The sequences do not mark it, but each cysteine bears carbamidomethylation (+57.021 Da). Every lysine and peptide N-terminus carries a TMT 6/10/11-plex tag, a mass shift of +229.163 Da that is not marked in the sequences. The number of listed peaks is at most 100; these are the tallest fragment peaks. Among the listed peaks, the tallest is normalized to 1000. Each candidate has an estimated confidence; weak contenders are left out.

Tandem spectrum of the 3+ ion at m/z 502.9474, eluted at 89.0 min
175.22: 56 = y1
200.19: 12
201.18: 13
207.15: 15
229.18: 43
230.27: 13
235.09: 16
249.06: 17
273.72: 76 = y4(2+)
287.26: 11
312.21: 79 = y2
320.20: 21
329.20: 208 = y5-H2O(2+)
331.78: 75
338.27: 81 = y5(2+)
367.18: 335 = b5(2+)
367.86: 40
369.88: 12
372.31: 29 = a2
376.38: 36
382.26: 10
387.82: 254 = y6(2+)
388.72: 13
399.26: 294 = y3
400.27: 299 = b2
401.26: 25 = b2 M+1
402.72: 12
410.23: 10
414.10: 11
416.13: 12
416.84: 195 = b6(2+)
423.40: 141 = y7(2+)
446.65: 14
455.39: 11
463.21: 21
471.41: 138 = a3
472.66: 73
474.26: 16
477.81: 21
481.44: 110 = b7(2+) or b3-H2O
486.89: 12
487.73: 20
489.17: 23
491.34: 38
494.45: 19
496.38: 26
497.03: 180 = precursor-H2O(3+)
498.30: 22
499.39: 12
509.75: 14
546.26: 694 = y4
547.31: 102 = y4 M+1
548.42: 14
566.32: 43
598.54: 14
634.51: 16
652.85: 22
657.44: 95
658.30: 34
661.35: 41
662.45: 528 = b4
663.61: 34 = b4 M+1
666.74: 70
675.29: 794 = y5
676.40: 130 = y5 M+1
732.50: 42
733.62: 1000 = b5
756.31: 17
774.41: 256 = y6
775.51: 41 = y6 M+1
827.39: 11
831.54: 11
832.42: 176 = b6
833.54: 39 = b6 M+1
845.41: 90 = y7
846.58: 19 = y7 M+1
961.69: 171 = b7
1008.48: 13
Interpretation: GLVYAVEFSHR (0.99)
Modifications: only the fixed ones
Formula: C67[13C]4H108N17[15N]O18
Error: +0.7 ppm
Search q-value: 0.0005
Organism: Paratrimastix pyriformis

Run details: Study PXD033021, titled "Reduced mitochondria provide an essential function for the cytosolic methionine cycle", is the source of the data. Sample species: Paratrimastix pyriformis. Experimental condition: material: cells; tmt channels: differential centrifugation subcellular fractions (LOPIT). Protein cleavage by trypsin. Instrument: Orbitrap Fusion, CID. The fragment scans are low resolution (about ±0.5 m/z).